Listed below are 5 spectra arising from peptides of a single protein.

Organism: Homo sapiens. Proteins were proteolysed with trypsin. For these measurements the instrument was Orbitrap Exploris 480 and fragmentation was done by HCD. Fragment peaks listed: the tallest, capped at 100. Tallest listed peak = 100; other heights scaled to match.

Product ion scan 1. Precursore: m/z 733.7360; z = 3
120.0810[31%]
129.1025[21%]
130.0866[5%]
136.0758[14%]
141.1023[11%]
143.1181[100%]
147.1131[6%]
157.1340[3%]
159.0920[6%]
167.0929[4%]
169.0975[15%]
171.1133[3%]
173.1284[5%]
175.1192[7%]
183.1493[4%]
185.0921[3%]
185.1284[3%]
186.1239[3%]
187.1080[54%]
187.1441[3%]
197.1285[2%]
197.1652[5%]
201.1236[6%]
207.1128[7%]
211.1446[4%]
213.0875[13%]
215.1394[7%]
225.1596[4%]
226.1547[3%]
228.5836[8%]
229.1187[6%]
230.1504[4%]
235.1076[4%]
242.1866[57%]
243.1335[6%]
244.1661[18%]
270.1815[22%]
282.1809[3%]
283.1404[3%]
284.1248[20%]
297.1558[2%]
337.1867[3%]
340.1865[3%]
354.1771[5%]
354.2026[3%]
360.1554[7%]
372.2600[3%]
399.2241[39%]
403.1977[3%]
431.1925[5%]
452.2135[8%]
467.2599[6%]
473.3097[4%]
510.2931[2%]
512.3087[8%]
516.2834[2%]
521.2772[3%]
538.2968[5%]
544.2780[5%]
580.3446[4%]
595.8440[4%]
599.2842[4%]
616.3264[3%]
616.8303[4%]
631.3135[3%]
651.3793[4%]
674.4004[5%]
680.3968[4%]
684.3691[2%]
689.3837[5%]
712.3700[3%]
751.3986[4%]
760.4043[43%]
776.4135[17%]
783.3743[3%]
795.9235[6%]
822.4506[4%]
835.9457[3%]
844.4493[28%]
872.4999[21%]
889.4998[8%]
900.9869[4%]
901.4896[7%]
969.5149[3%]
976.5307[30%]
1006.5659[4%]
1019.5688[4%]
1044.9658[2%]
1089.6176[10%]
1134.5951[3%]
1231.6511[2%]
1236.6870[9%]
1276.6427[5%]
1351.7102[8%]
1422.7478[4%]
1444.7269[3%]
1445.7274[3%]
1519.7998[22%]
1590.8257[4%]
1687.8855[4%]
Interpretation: (+57.02)-IVELPAPADFLSLSSETKPK, fairly high
Annotated peaks: 147.1131 [y1+] | 244.1661 [y2+] | 372.2600 [y3+] | 473.3097 [y4+] | 689.3837 [y6+] | 776.4135 [y7+] | 889.4998 [y8+] | 976.5307 [y9+] | 1089.6176 [y10+] | 1236.6870 [y11+] | 1351.7102 [y12+] | 1422.7478 [y13+] | 1519.7998 [y14+] | 760.4043 [y14++] | 1590.8257 [y15+] | 795.9235 [y15++] | 1687.8855 [y16+] | 844.4493 [y16++] | 900.9869 [y17++] | 171.1133 [b1+] | 270.1815 [b2+] | 399.2241 [b3+] | 512.3087 [b4+] | 680.3968 [b6+] | 129.1025 [y1-H2O+] | 130.0866 [y1-NH3+] | 226.1547 [y2-H2O+] | 751.3986 [y14-H2O++] | 969.5149 [b18-H2O++] | 143.1181 [a1+] | 242.1866 [a2+] | 141.1023 [int. PA-CO] | 169.0975 [int. PA] | 173.1284 [int. LS-CO] | 183.1493 [int. LP-CO] | 201.1236 [int. LS] | 211.1446 [int. LP] | 215.1394 [int. EL-CO] | 229.1187 [int. VE] | 230.1504 [int. TK] | 243.1335 [int. EL] | 282.1809 [int. LPA] | 284.1248 [int. PAD] | 337.1867 [int. PAPA] | 340.1865 [int. ELP] | 431.1925 [int. PADF] | 452.2135 [int. PAPAD] | 544.2780 [int. PADFL] | 599.2842 [int. PAPADF] | 631.3135 [int. PADFLS] | 120.0810 [immonium F] | 901.4896 [y17++ isotope]

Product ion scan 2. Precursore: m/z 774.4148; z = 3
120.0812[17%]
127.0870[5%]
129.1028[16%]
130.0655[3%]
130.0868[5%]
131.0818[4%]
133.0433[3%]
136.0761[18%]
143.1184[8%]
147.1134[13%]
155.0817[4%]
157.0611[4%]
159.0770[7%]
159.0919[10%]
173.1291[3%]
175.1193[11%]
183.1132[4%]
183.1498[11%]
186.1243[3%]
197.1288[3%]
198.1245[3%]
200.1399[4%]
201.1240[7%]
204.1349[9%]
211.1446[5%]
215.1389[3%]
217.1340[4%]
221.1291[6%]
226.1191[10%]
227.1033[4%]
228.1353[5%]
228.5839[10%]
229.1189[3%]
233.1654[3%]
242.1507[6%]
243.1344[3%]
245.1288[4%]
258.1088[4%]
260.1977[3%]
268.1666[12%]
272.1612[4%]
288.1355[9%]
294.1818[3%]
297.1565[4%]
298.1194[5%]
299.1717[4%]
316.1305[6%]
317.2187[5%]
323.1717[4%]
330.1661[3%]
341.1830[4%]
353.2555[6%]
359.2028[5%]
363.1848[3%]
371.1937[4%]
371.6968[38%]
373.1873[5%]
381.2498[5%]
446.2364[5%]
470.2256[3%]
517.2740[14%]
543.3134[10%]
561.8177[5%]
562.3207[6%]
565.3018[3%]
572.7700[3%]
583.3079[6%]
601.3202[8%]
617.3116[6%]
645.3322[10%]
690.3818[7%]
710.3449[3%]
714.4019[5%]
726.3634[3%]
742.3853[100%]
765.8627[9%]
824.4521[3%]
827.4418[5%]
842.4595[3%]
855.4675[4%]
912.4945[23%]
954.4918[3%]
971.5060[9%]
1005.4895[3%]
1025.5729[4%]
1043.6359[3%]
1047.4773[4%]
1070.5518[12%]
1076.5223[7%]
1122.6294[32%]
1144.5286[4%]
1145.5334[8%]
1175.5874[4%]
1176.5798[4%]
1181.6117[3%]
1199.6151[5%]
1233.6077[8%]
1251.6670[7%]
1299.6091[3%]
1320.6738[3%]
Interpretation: SALSLELQEVEPLGLPQASPSR, high
Annotated peaks: 175.1193 [y1+] | 359.2028 [y3+] | 446.2364 [y4+] | 517.2740 [y5+] | 645.3322 [y6+] | 323.1717 [y6++] | 742.3853 [y7+] | 371.6968 [y7++] | 855.4675 [y8+] | 912.4945 [y9+] | 1025.5729 [y10+] | 1122.6294 [y11+] | 561.8177 [y11++] | 1251.6670 [y12+] | 159.0770 [b2+] | 272.1612 [b3+] | 601.3202 [b6+] | 714.4019 [b7+] | 842.4595 [b8+] | 971.5060 [b9+] | 1199.6151 [b11+] | 363.1848 [y7-NH3++] | 341.1830 [b4-H2O+] | 583.3079 [b6-H2O+] | 824.4521 [b8-H2O+] | 1181.6117 [b11-H2O+] | 131.0818 [a2+] | 173.1291 [int. LS-CO] | 183.1132 [int. LS-H2O] | 183.1498 [int. PL-CO] | 198.1245 [int. PQ-CO] | 201.1240 [int. LS] | 211.1446 [int. PL] | 215.1389 [int. LE-CO] | 226.1191 [int. PQ] | 227.1033 [int. EP] | 229.1189 [int. EV] | 242.1507 [int. LQ] | 243.1344 [int. LE] | 258.1088 [int. QE] | 268.1666 [int. PLG] | 297.1565 [int. PQA] | 330.1661 [int. SLE] | 371.1937 [int. ELQ] | 381.2498 [int. PLGL] | 562.3207 [y11++ isotope]

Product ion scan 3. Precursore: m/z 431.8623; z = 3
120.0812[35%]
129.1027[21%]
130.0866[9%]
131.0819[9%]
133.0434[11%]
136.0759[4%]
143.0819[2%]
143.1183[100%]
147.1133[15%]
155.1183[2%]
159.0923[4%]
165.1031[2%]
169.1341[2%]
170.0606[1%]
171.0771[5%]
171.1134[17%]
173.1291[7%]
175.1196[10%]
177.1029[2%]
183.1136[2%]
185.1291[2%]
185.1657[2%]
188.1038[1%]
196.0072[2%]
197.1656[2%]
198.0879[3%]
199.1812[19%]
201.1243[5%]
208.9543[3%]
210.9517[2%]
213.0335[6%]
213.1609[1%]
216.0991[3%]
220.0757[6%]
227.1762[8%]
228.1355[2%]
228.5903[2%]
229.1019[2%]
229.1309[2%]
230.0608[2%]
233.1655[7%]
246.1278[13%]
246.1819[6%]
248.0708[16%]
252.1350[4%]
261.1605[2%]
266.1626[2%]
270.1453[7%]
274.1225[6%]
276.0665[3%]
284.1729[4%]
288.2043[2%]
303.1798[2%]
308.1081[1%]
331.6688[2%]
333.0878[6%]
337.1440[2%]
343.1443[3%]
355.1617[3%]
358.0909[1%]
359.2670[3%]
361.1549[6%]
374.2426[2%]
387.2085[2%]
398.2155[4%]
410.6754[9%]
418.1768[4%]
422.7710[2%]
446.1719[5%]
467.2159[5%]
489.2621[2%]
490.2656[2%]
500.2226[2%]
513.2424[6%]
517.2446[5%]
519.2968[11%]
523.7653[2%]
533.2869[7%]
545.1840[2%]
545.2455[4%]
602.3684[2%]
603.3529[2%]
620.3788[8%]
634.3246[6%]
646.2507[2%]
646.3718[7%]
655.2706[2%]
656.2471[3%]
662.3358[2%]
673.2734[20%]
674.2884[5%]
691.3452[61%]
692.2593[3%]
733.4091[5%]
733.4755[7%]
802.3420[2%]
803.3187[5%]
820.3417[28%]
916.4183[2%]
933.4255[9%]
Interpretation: SC(+57.02)LLFC(+57.02)DNHK, high
Annotated peaks: 147.1133 [y1+] | 284.1729 [y2+] | 398.2155 [y3+] | 513.2424 [y4+] | 673.2734 [y5+] | 337.1440 [y5++] | 820.3417 [y6+] | 410.6754 [y6++] | 933.4255 [y7+] | 467.2159 [y7++] | 248.0708 [b2+] | 361.1549 [b3+] | 129.1027 [y1-H2O+] | 130.0866 [y1-NH3+] | 266.1626 [y2-H2O+] | 656.2471 [y5-NH3+] | 803.3187 [y6-NH3+] | 230.0608 [b2-H2O+] | 343.1443 [b3-H2O+] | 220.0757 [a2+] | 374.2426 [int. LLF] | 387.2085 [int. C(+57.02)LL] | 120.0812 [immonium F] | 133.0434 [immonium C(cam)]

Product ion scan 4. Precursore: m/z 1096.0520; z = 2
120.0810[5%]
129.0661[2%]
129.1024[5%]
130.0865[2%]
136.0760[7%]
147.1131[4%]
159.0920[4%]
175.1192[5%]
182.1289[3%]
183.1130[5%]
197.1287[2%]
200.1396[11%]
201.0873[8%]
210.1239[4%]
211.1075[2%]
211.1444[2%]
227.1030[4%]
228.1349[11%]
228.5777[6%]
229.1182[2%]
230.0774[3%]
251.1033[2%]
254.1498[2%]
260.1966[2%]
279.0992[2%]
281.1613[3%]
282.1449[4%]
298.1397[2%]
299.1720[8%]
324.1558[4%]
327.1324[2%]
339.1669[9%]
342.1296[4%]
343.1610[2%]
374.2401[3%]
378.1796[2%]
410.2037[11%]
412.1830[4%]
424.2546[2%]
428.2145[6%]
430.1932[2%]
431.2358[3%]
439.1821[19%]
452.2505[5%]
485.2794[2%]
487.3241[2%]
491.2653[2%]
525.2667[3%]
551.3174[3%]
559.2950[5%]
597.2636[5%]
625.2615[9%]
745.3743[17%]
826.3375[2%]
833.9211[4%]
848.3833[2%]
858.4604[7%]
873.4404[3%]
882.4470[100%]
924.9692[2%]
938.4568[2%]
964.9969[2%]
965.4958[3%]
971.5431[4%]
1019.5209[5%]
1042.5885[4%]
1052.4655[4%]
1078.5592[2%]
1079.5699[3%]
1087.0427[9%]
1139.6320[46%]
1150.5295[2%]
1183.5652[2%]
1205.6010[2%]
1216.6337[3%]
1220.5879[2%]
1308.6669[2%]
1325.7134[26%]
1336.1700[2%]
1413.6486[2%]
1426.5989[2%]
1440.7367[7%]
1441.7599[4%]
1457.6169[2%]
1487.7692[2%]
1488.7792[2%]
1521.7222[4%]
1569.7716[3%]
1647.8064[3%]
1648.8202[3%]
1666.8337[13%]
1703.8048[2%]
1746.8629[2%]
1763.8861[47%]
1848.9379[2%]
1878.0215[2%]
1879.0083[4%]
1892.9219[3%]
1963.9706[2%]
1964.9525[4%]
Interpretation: QVAEPPEDWPALIWQQQR, high
Annotated peaks: 175.1192 [y1+] | 431.2358 [y3+] | 559.2950 [y4+] | 745.3743 [y5+] | 858.4604 [y6+] | 971.5431 [y7+] | 1042.5885 [y8+] | 1139.6320 [y9+] | 1325.7134 [y10+] | 1440.7367 [y11+] | 1569.7716 [y12+] | 1666.8337 [y13+] | 833.9211 [y13++] | 1763.8861 [y14+] | 882.4470 [y14++] | 1892.9219 [y15+] | 1963.9706 [y16+] | 228.1349 [b2+] | 299.1720 [b3+] | 428.2145 [b4+] | 525.2667 [b5+] | 1052.4655 [b9+] | 1648.8202 [y13-H2O+] | 1746.8629 [y14-NH3+] | 873.4404 [y14-H2O++] | 938.4568 [y15-NH3++] | 210.1239 [b2-H2O+] | 211.1075 [b2-NH3+] | 281.1613 [b3-H2O+] | 282.1449 [b3-NH3+] | 410.2037 [b4-H2O+] | 848.3833 [b8-H2O+] | 200.1396 [a2+] | 1087.0427 [p-H2O++] | 201.0873 [int. AE] | 227.1030 [int. EP] | 298.1397 [int. AEP] | 324.1558 [int. EPP] | 342.1296 [int. PED] | 439.1821 [int. PPED] | 625.2615 [int. PPEDW] | 159.0920 [immonium W]

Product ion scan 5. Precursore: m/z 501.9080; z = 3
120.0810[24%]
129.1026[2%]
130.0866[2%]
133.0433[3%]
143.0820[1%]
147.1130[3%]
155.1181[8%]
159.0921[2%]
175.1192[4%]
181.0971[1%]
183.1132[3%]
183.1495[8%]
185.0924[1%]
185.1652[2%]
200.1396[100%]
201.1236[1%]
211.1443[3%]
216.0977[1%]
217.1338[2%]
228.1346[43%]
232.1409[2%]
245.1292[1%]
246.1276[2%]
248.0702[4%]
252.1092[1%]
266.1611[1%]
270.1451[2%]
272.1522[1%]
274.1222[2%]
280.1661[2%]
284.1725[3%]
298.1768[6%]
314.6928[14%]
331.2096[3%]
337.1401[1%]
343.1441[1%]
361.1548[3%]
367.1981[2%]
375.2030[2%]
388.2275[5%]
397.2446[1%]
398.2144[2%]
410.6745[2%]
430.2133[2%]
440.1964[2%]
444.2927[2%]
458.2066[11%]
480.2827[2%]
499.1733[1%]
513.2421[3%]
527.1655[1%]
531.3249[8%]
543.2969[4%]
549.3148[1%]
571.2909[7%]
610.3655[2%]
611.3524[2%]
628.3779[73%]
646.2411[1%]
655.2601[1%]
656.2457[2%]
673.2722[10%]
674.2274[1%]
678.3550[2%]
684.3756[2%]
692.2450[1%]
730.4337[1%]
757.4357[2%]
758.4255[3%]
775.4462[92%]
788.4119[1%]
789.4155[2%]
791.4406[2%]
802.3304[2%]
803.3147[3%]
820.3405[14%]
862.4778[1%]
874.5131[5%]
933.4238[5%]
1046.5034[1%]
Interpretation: PLSC(+57.02)LLFC(+57.02)DNHK, high
Annotated peaks: 147.1130 [y1+] | 284.1725 [y2+] | 398.2144 [y3+] | 513.2421 [y4+] | 673.2722 [y5+] | 337.1401 [y5++] | 820.3405 [y6+] | 410.6745 [y6++] | 933.4238 [y7+] | 1046.5034 [y8+] | 211.1443 [b2+] | 298.1768 [b3+] | 458.2066 [b4+] | 571.2909 [b5+] | 684.3756 [b6+] | 129.1026 [y1-H2O+] | 130.0866 [y1-NH3+] | 266.1611 [y2-H2O+] | 655.2601 [y5-H2O+] | 656.2457 [y5-NH3+] | 802.3304 [y6-H2O+] | 803.3147 [y6-NH3+] | 280.1661 [b3-H2O+] | 440.1964 [b4-H2O+] | 183.1495 [a2+] | 430.2133 [a4+] | 543.2969 [a5+] | 343.1441 [int. LSC(+57.02)-H2O] | 361.1548 [int. LSC(+57.02)] | 527.1655 [int. C(+57.02)DNH] | 120.0810 [immonium F] | 133.0433 [immonium C(cam)]

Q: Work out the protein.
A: Enhancer of mRNA-decapping protein 4 (EDC4, Q6P2E9).

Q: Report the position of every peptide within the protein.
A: PLSCLLFCDNHK (347-358), SCLLFCDNHK (349-358), IVELPAPADFLSLSSETKPK (572-591), SALSLELQEVEPLGLPQASPSR (705-726), QVAEPPEDWPALIWQQQR (942-959).

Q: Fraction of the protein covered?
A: Coverage: 72 of 1401 residues, 5%.